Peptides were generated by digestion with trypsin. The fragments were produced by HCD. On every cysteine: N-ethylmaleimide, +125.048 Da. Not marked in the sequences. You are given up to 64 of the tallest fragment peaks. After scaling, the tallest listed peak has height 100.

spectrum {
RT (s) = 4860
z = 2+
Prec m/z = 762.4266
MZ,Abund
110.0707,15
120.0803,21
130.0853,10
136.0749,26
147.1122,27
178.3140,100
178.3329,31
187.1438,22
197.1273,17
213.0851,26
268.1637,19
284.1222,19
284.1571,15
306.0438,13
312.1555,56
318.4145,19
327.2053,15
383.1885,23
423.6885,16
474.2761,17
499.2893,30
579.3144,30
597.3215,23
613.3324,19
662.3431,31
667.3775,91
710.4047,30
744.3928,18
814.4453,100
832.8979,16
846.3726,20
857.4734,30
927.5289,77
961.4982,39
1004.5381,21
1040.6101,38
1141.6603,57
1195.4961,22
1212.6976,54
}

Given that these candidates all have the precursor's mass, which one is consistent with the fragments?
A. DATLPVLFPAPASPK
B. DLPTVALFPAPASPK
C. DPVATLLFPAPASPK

Answer: C
Count the b and y ions that match: 8 for A, 8 for B and 14 for C.

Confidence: 0.99
Peak annotations:
147.1122,y1
499.2893,y5
667.3775,y7
814.4453,y8
927.5289,y9
1040.6101,y10
1141.6603,y11
1212.6976,y12
213.0851,b2
312.1555,b3
383.1885,b4
597.3215,b6
710.4047,b7
857.4734,b8
130.0853,y1-17
579.3144,b6-18
284.1571,a3
197.1273,internal PV
268.1637,internal PVA
120.0803,imm. F